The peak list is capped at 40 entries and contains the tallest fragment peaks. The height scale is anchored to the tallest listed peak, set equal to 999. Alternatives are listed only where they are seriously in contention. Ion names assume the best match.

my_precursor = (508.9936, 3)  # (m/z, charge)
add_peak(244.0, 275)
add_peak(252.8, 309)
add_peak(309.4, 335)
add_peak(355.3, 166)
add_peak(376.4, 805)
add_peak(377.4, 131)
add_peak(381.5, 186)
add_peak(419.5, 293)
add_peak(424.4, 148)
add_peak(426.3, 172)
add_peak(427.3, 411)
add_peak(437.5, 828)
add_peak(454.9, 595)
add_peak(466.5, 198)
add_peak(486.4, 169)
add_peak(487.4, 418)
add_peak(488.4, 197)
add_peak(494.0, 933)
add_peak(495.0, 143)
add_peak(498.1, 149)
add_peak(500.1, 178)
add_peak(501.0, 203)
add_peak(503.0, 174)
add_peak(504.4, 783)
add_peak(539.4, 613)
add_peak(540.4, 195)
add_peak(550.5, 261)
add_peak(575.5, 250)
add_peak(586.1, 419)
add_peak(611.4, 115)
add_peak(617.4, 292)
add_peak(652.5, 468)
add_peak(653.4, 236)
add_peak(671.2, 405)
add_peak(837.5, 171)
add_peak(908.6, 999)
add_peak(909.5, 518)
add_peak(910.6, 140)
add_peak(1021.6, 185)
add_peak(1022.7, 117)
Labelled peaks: 376.4 [y1] | 504.4 [y2] | 252.8 [y2++] | 617.4 [y3] | 309.4 [y3++] | 437.5 [y6++] | 494.0 [y7++] | 550.5 [y8++] | 586.1 [y9++] | 671.2 [y11++] | 355.3 [b4] | 426.3 [b5] | 539.4 [b6] | 652.5 [b7] | 837.5 [b9] | 419.5 [b9++] | 908.6 [b10] | 454.9 [b10++] | 1021.6 [b11] | 575.5 [b12++] | 486.4 [y2-H2O] | 377.4 [y1 iso1] | 540.4 [b6 iso1] | 653.4 [b7 iso1] | 909.5 [b10 iso1] | 1022.7 [b11 iso1]
Possible identities:
#1 LAAVALINAAIQK[+229.1629] (confidence 0.99)
Modifications: a TMT 6/10/11-plex tag on K13
Molecular formula: C67[13C]4H126N17[15N]O18
Calculated mass: 1523.9602 Da
Intensity explained: 78%
Bonds covered: 9 of 12
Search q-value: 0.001
From protein: Ras GTPase-activating-like protein IQGAP1 (IQGAP1, P46940)
Residues: 389-401
Protein's organism: Homo sapiens
Residues whose order the peaks leave open: L1-A2, A3-V4, N8-A9

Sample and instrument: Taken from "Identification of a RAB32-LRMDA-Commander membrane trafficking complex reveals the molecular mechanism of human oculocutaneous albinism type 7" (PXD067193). Taxonomy: Homo sapiens. Experimental condition: material: GFP-trap pulldown from cultured cells; treatment: GFP-trap pull-down; method: TMT 10plex, high-pH fractionated, SPS-MS3, Proteome Discoverer result file. Protein digestion was performed with trypsin. Fragmentation was carried out by CID. The fragment scans are low resolution (about ±0.5 m/z).